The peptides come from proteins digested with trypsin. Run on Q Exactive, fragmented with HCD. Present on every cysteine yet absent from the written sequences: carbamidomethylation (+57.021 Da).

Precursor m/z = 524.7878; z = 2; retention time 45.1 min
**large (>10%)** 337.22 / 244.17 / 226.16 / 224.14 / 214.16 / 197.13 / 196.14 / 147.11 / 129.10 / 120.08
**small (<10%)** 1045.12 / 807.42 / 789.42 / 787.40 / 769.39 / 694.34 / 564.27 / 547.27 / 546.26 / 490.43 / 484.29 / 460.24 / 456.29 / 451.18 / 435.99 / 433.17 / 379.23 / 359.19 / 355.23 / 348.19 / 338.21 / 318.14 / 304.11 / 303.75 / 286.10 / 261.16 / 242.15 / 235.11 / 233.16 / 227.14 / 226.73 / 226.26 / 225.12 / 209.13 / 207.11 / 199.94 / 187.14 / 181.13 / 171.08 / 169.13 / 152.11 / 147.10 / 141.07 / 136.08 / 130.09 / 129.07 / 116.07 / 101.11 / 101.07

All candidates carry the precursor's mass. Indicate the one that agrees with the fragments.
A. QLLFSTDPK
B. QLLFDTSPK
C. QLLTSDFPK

Answer: A

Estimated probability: 99%
Fragment matches:
  147.11 y1
  244.17 y2
  359.19 y3
  460.24 y4
  547.27 y5
  694.34 y6
  807.42 y7
  242.15 b2
  355.23 b3
  129.10 y1-H2O
  130.09 y1-NH3
  226.16 y2-H2O
  227.14 y2-NH3
  789.42 y7-H2O
  224.14 b2-H2O
  225.12 b2-NH3
  337.22 b3-H2O
  338.21 b3-NH3
  484.29 b4-H2O
  787.40 b7-H2O
  101.07 a1
  214.16 a2
  207.11 internal FS-CO
  233.16 internal LF-CO
  235.11 internal FS
  261.16 internal LF
  286.10 internal STD-H2O
  304.11 internal STD
  348.19 internal LFS
  451.18 internal FSTD
  101.11 imm. K
  120.08 imm. F